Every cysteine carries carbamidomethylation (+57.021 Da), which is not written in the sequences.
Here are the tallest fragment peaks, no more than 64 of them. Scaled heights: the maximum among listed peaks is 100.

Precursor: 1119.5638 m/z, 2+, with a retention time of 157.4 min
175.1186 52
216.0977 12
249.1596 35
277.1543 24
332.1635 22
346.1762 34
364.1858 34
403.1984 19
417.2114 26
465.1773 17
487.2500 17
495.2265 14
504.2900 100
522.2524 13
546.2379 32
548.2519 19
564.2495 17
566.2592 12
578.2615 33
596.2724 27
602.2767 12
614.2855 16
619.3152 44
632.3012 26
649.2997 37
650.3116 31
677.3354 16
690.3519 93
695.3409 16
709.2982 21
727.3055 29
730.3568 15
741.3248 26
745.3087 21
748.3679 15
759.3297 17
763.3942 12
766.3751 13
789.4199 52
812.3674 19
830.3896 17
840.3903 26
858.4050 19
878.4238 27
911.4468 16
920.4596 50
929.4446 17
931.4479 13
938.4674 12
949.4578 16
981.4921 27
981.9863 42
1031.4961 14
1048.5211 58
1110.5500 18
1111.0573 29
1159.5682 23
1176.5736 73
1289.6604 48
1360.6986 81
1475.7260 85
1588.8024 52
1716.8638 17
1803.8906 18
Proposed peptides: {"YLSASQLDALQQMVADSNKR": 0.99}
PTMs: none
Molecular formula: C94H156N28O33S
Calculated monoisotopic mass: 2237.1110 Da
Precursor mass error: +0.9 ppm
Bond coverage: 16 of 19
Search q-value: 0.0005
Identified fragments:
175.1186 52 y1
216.0977 12 int. SQ
249.1596 35 a2
277.1543 24 b2
332.1635 22 none
346.1762 34 b3-H2O
364.1858 34 b3
403.1984 19 none
417.2114 26 b4-H2O
465.1773 17 none
487.2500 17 none
495.2265 14 none
504.2900 100 y4
522.2524 13 b5
546.2379 32 none
548.2519 19 none
564.2495 17 none
566.2592 12 none
578.2615 33 none
596.2724 27 none
602.2767 12 none
614.2855 16 none
619.3152 44 y5
632.3012 26 b6-H2O
649.2997 37 none
650.3116 31 b6
677.3354 16 none
690.3519 93 y6
695.3409 16 none
709.2982 21 none
727.3055 29 none
730.3568 15 none
741.3248 26 none
745.3087 21 none
748.3679 15 none
759.3297 17 none
763.3942 12 b7
766.3751 13 none
789.4199 52 y7
812.3674 19 none
830.3896 17 none
840.3903 26 none
858.4050 19 none
878.4238 27 b8
911.4468 16 none
920.4596 50 y8
929.4446 17 none
931.4479 13 b9-H2O
938.4674 12 none
949.4578 16 b9
981.4921 27 y18++
981.9863 42 y18++ 13C
1031.4961 14 y9-NH3
1048.5211 58 y9
1110.5500 18 precursor-H2O++
1111.0573 29 precursor-NH3++
1159.5682 23 none
1176.5736 73 y10
1289.6604 48 y11
1360.6986 81 y12
1475.7260 85 y13
1588.8024 52 y14
1716.8638 17 y15
1803.8906 18 y16

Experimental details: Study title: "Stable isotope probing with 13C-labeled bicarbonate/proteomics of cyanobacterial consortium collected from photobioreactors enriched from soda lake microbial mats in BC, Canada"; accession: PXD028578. The sample comes from Phormidium sp. OSCR. Sample conditions: material: cell pellet; treatment: 13C-bicarbonate (2% 13C); setting: stirred photobioreactor, 16:8 h light:dark. Proteolysis: trypsin. These are HCD spectra acquired on Q Exactive.